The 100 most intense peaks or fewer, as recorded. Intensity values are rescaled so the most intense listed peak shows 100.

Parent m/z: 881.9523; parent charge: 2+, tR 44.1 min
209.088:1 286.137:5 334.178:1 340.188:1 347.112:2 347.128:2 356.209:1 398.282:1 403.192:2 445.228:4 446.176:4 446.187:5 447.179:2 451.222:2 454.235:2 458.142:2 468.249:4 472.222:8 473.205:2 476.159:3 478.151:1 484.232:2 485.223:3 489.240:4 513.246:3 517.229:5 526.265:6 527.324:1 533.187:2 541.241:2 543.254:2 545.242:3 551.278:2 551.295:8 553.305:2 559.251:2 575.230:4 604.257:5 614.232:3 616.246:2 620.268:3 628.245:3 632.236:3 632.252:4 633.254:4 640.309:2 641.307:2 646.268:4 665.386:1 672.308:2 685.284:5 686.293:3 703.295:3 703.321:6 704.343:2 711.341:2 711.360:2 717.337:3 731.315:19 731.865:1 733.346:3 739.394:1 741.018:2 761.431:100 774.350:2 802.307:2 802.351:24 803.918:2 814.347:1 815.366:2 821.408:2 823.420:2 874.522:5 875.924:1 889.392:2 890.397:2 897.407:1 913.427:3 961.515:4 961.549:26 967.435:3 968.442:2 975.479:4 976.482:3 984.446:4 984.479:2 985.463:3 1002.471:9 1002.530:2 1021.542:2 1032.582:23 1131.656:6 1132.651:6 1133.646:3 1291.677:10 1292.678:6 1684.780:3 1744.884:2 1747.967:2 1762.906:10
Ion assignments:
ion	m/z
y5	551.295
y7 +PL	761.431
y8 +I	874.522
y9 +S	961.549
y10 +A	1032.582
y11 +V	1131.656
y12 +C[+57.0215]	1291.677
y13 2+ +W	739.394
y14 2+ +E	803.918
b3 +GVE	286.137
b4 +W	472.222
b5 +C[+57.0215]	632.252
b6 +V	731.315
b7 +A	802.351
b8 +S	889.392
b9 +I	1002.471
b5-H2O	614.232
b9-H2O	984.446
a5	604.257
a6	703.321
p	1762.906
int(WC[+57.0215]V)	446.187
int(EWC[+57.0215])	476.159
int(VEWC[+57.0215])	575.230
b8 13C	890.397
y11 13C	1132.651
y11 13C2	1133.646
y12 13C	1292.678
Likeliest peptide: GVEWC[+57.0215]VASIPLGGYVR [50%] or GVEWC[+57.0215]VASLPLGGYVR [50%]
Observed mass: 1761.890 Da

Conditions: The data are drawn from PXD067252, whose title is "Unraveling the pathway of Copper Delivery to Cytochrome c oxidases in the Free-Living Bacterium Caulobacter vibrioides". The sample was prepared from Caulobacter vibrioides NA1000. Experimental condition: strain: NA1000; material: whole cells. Protein digestion was performed with trypsin. Which instrument? timsTOF Pro.